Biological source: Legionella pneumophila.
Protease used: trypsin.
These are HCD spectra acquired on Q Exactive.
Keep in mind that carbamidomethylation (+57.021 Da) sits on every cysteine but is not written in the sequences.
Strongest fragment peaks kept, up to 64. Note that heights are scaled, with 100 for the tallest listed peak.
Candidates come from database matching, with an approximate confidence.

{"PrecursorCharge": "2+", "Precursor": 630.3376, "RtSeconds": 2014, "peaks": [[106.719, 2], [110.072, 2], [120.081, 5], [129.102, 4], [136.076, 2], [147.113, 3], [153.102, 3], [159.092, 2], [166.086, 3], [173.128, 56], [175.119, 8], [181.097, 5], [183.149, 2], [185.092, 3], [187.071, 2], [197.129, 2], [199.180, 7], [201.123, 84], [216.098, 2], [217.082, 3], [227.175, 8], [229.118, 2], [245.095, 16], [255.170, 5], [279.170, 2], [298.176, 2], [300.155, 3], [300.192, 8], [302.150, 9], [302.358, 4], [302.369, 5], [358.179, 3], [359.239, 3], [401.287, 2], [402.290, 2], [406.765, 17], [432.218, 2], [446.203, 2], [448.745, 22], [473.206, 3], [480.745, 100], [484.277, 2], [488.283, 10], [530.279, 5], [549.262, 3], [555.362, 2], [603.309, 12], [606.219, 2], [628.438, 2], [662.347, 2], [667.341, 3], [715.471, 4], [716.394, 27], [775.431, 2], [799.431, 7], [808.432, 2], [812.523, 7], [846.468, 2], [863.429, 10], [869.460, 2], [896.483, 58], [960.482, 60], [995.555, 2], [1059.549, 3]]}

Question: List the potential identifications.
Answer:
* SLVPM[Oxidation]IDEAIR: firm, 99%

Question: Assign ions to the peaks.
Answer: 173.128 -> a2, 175.119 -> y1, 197.129 -> VP internal, 201.123 -> b2, 229.118 -> ID internal, 245.095 -> PM[Oxidation] internal, 300.192 -> b3, 358.179 -> PM[Oxidation]I internal, 359.239 -> y3, 432.218 -> y7++, 448.745 -> y8-CH4SO++, 473.206 -> PM[Oxidation]ID internal, 480.745 -> y8++, 488.283 -> y4, 530.279 -> y9++, 603.309 -> y5, 716.394 -> y6, 799.431 -> y7-CH4SO, 863.429 -> y7, 896.483 -> y8-CH4SO, 960.482 -> y8, 995.555 -> y9-CH4SO, 1059.549 -> y9
Further peaks fit a co-eluting peptide: GEILAIIGGSGSGK, charge 2, m/z 629.85; its peaks: 147.113 -> y1, 187.071 -> b2, 300.155 -> b3, 484.277 -> b5, 549.262 -> y7, 662.347 -> y8, 775.431 -> y9, 846.468 -> y10